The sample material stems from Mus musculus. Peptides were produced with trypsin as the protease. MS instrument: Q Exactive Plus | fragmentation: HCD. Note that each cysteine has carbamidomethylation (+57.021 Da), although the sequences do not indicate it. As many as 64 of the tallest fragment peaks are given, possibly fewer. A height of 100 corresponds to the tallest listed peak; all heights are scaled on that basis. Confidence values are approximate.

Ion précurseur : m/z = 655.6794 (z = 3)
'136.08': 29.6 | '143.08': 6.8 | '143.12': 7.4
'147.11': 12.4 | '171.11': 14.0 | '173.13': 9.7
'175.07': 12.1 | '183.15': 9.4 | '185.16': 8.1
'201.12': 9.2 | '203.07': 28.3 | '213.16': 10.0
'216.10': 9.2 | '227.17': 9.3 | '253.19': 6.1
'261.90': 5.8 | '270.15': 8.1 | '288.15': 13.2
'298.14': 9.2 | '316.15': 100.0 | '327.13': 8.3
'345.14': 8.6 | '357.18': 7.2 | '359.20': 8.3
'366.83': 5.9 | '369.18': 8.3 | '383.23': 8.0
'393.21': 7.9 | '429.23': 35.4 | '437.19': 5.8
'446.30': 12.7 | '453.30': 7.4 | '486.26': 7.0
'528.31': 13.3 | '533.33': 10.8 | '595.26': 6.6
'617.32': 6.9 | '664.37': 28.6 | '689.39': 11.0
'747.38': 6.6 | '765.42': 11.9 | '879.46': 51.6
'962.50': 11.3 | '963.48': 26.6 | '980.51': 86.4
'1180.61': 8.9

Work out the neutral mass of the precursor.
The m/z less the proton mass (1.00728), all multiplied by 3, is 1964.016 Da.

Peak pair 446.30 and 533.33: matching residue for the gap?
Observed 87.03, residue mass 87.03, matched to serine (S).

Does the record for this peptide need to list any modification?
Modifications to report: none.

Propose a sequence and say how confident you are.
SDLLVAADSITNTMSSLVK (0.99)

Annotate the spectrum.
143.08	int. AA
143.12	int. VA-CO
147.11	y1
171.11	int. VA
173.13	int. SI-CO
175.07	a2
185.16	int. LV-CO
201.12	int. SI
203.07	b2
213.16	int. LV
216.10	int. TN
227.17	int. LL
288.15	a3
298.14	b3-H2O
316.15	b3
345.14	int. AADS
357.18	int. VAAD
429.23	b4
446.30	y4
528.31	b5
533.33	y5
664.37	y6
765.42	y7
879.46	y8
962.50	y9-H2O
963.48	y9-NH3
980.51	y9
1180.61	y11

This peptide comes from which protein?
Dystrobrevin alpha (Dtna, Q9D2N4), residues 619 to 637.

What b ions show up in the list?
b2, b3, b4 and b5.

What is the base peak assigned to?
Peak at m/z 316.15, assigned b3: the first 3 residues (SDL), charge 1+.

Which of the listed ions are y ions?
y1, y4, y5, y6, y7, y8, y9 and y11.